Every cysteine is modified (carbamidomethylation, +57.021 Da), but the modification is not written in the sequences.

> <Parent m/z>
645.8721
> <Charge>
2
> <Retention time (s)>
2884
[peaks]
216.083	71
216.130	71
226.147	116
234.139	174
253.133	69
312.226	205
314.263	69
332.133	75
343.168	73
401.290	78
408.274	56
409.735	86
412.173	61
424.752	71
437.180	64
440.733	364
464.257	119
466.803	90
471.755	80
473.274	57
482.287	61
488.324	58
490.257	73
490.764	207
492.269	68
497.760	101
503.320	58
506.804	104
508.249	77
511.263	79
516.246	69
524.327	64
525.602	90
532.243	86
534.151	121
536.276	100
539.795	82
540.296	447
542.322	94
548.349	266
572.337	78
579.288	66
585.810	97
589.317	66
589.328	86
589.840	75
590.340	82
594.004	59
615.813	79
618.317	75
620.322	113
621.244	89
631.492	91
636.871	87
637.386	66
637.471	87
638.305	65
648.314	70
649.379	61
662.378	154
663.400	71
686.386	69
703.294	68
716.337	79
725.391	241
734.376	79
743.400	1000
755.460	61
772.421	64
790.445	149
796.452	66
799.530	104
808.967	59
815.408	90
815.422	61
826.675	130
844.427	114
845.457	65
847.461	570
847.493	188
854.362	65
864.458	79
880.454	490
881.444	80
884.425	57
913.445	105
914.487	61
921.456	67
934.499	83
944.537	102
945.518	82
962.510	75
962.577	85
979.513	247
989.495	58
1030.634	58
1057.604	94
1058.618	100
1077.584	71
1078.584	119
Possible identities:
1. IVVVHGGGAGPISK	confident, 99%
Precursor error: -12.3 ppm
Intensity explained: 37%
Neutral mass: 1289.730 Da
Specificity: one end was not made by the enzyme
Residues the ladder does not order: S13-K14
Peak assignments: 216.130 -> y2-H2O, 234.139 -> y2, 312.226 -> b3, 440.733 -> y10++, 490.257 -> y11++, 539.795 -> y12++, 548.349 -> b5, 572.337 -> y6, 589.328 -> y13++, 636.871 -> precursor-H2O++, 686.386 -> y8, 725.391 -> y9-H2O, 743.400 -> y9, 790.445 -> b9, 847.493 -> b10, 880.454 -> y10, 944.537 -> b11, 962.510 -> y11-NH3, 979.513 -> y11, 1057.604 -> b12, 1078.584 -> y12

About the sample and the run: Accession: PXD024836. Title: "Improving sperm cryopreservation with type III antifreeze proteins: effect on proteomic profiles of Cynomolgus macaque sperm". Digestion enzyme: trypsin. Tandem mass spectra were obtained on timsTOF Pro.